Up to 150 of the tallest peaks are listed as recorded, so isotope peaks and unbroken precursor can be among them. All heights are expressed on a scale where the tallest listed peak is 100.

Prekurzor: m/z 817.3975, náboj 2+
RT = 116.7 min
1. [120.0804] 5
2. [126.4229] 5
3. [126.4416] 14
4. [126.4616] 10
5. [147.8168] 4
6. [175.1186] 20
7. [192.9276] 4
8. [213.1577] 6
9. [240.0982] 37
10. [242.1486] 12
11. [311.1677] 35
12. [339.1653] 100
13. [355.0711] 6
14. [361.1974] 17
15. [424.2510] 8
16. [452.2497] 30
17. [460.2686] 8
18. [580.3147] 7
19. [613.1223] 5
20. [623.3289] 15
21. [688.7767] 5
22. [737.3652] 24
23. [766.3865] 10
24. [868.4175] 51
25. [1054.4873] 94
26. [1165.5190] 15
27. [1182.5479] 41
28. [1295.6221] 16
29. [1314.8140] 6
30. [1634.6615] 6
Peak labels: [(175.1186, "y1"), (213.1577, "int(VL)"), (240.0982, "b2"), (242.1486, "int(LQ)"), (311.1677, "a3"), (339.1653, "b3"), (361.1974, "y2"), (424.2510, "a4"), (452.2497, "b4"), (460.2686, "y3"), (580.3147, "b5"), (623.3289, "y4"), (737.3652, "y5"), (766.3865, "b6"), (868.4175, "y6"), (1054.4873, "y7"), (1165.5190, "y8-NH3"), (1182.5479, "y8"), (1295.6221, "y9")]
Matches:
1. [-17.0265]-QQVLQWMNYVWR | 0.99
Formula: C77H108N20O18S | Theoretical neutral mass: 1632.7871 Da | Backbone bonds with an ion: 10 of 11 | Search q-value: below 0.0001 | Protein's organism: Sordaria macrospora | Neutral mass: 1632.780 Da | Stretches of unproven order: Q1-Q2

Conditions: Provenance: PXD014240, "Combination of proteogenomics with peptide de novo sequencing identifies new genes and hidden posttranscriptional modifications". The sample was prepared from Sordaria macrospora. Digestion enzyme: trypsin.